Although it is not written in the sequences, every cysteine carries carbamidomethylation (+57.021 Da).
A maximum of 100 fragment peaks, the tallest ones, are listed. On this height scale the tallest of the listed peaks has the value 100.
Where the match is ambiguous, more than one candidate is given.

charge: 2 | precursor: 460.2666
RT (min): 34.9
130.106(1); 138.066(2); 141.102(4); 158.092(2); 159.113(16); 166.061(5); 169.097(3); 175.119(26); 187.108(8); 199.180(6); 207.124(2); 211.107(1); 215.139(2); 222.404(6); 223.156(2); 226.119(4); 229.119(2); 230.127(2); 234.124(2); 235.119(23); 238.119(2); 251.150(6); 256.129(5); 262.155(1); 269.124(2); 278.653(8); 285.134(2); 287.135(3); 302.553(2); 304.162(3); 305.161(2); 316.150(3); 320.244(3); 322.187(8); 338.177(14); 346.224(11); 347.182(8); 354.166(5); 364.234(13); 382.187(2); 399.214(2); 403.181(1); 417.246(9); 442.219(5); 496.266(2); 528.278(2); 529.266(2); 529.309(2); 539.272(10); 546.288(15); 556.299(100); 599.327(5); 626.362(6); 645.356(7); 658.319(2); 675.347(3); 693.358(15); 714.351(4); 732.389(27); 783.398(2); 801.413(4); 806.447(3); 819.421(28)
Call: LLHPHFR
Posterior probability: 98%
Not ruled out: -
Modified residues: none
Matched intensity: 53%
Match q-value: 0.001
What each peak is: {"y1-NH3": 158.09, "y1": 175.12, "a2": 199.18, "internal HP-CO": 207.12, "internal LH-CO": 223.16, "internal HP": 235.12, "internal LH": 251.15, "y4²⁺": 278.65, "internal HF": 285.13, "y2-NH3": 305.16, "y2": 322.19, "b3-H2O": 346.22, "y5²⁺": 347.18, "b3": 364.23, "internal PHF": 382.19, "y3-NH3": 442.22, "y4-NH3": 539.27, "y4": 556.30, "y5": 693.36, "y6": 806.45}

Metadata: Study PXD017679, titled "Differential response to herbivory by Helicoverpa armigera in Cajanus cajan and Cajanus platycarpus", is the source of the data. Taxon: Cajanus cajan. Leaf protein extraction, FASP digestion with trypsin, C18 stage-tip cleanup, LC-MS/MS on Q Exactive HF. Experimental condition: material: leaf. Enzyme: trypsin. Acquired on Q Exactive HF.